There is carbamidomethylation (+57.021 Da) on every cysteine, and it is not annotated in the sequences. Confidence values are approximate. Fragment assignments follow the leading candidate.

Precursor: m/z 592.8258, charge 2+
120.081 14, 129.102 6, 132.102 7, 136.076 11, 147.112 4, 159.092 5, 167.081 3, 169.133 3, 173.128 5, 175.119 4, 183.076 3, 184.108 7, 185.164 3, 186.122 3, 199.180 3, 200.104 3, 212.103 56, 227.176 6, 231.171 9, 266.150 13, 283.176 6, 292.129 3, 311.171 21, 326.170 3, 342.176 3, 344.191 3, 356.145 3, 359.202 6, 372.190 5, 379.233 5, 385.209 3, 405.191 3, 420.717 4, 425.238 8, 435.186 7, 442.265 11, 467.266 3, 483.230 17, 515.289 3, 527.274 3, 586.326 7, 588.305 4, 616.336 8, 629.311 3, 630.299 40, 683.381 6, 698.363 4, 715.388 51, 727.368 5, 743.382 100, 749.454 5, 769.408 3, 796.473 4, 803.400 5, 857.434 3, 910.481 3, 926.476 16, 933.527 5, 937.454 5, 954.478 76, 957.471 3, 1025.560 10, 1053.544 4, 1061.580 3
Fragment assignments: 132.102 y(1), 231.171 y(2), 442.265 y(4), 483.230 b(4), 630.299 b(5), 743.382 b(6), 372.190 b(6)++, 420.717 b(7)++, 954.478 b(8), 1053.544 b(9), 527.274 b(9)++, 425.238 y(4)-NH3, 937.454 b(8)-NH3, 715.388 a(6), 184.108 int PN-CO, 212.103 int PN, 311.171 int PNV, 120.081 imm F
Suggested sequence: RPNDFIPNVI (prob. 0.99)
PTMs: none | Elemental formula: C54H85N15O15 | Calculated monoisotopic mass: 1183.6350 Da | Share of listed intensity explained: 66% | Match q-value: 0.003 | From protein: Fibrinogen-like protein 1 (FGL1, Q08830) | Organism: Homo sapiens | Observed mass: 1183.637 Da | Peptide ends: one end was not made by the enzyme | Stretches of unproven order: R1-D4

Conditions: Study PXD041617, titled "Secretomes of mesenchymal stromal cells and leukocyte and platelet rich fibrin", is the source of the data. Sample from Homo sapiens. Conditions of this sample: material: L-PRF conditioned medium; extract: conditioned medium, 3 kDa ultrafiltration. The sample was digested using trypsin. Spectra were acquired by HCD fragmentation; the instrument was LTQ Orbitrap Elite.